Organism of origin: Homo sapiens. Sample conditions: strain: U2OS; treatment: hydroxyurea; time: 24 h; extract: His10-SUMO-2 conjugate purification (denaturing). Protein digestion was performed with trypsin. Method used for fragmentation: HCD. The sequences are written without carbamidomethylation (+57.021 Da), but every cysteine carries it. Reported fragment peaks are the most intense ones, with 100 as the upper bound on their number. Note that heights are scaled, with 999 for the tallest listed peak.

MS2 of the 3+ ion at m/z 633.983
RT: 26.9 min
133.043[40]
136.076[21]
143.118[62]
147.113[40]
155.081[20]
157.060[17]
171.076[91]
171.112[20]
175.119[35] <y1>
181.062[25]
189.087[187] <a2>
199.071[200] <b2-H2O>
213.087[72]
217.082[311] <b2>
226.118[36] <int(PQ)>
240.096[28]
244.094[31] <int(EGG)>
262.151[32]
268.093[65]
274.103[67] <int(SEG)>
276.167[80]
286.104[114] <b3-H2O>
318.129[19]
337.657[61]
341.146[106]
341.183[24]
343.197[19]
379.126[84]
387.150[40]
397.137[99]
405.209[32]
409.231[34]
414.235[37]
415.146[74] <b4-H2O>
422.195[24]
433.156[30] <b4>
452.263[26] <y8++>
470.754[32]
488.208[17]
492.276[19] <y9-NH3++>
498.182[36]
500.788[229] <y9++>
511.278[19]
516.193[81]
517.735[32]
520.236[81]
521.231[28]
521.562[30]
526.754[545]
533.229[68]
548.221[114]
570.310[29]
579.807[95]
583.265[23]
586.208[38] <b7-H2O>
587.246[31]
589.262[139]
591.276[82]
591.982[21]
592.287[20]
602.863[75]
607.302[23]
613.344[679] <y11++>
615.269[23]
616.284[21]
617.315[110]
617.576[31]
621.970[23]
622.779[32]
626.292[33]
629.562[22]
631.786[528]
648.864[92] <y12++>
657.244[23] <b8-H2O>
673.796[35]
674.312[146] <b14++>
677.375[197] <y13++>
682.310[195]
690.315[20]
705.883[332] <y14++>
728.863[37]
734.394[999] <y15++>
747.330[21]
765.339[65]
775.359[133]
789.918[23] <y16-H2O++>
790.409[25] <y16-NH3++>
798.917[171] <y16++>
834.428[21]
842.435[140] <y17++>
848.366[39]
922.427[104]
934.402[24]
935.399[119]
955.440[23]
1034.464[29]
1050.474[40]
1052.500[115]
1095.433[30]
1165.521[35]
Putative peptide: ESSEGGGAPQPPPRPPSPR
Chance of being right: 0.99
PTMs: none | Elemental formula: C80H126N26O28 | Calculated mass: 1898.9235 Da | Bond coverage: 11 of 18 | From protein: SH3 and multiple ankyrin repeat domains protein 1 (SHANK1, Q9Y566) | Organism: Homo sapiens | Observed mass: 1898.927 Da